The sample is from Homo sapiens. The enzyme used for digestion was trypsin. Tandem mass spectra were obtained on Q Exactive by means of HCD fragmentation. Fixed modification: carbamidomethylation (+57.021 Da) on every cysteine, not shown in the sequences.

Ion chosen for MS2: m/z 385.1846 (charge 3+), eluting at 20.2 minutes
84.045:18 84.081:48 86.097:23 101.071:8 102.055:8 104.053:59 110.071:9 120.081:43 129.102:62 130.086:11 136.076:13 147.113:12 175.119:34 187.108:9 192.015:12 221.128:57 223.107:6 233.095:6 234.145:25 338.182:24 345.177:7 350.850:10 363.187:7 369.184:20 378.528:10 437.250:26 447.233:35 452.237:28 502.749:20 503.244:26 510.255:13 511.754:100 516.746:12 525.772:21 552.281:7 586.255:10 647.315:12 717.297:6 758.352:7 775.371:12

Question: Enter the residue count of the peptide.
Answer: Residue count: 9.

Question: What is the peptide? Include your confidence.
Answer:
  MERQGDVYR [0.99]

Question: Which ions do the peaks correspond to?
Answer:
- imm E-H2O, 84.045
- imm Q, 101.071
- imm E, 102.055
- imm M, 104.053
- imm Y, 136.076
- y1, 175.119
- a2, 233.095
- y2, 338.182
- y6++, 369.184
- y3, 437.250
- y7++, 447.233
- y8-H2O++, 502.749
- y8-NH3++, 503.244
- y8++, 511.754
- y4, 552.281
- b6, 717.297

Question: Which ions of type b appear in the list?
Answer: b6.

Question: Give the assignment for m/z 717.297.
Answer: Peak m/z 717.297 -> b6: the first 6 residues (MERQGD), charge 1+.

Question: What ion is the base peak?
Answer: The ion y8++ gives the peak at m/z 511.754; it corresponds to the last 8 residues (ERQGDVYR), charge 2+.

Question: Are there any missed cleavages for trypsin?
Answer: 1 left uncut: after R3.